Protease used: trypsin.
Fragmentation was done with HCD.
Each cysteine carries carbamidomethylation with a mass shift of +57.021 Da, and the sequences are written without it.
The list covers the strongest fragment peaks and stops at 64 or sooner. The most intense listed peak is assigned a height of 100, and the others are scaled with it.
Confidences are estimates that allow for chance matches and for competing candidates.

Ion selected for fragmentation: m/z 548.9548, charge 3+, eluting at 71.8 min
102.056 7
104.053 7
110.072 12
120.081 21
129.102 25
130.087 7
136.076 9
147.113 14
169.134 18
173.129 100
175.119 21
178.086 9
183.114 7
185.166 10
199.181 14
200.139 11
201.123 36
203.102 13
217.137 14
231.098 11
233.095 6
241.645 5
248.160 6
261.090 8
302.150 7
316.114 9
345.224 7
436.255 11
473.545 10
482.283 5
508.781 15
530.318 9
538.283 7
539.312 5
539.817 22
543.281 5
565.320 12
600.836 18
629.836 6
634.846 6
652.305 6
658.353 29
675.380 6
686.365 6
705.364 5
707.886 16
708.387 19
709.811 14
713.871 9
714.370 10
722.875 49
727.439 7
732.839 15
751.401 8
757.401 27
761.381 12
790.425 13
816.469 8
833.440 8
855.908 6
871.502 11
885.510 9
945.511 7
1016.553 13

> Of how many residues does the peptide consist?
15 residues.

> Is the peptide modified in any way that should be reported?
Modifications to report: none.

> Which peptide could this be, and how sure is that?
SLEDALAEAQRVNTK, almost certain, 99%

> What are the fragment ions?
102.06 [imm. E], 129.10 [y(1)-H2O+], 130.09 [y(1)-NH3+], 147.11 [y(1)+], 173.13 [a(2)+], 183.11 [b(2)-H2O+], 201.12 [b(2)+], 248.16 [y(2)+], 316.11 [internal EDA], 508.78 [y(9)++], 543.28 [prec-NH3+++], 565.32 [y(10)++], 600.84 [y(11)++], 658.35 [y(12)++], 713.87 [y(13)-H2O++], 714.37 [y(13)-H2O++ isotope], 722.88 [y(13)++], 816.47 [y(7)+], 945.51 [y(8)+], 1016.55 [y(9)+]

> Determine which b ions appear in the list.
b2.

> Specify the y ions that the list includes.
y1, y2, y7, y8, y9, y10, y11, y12 and y13.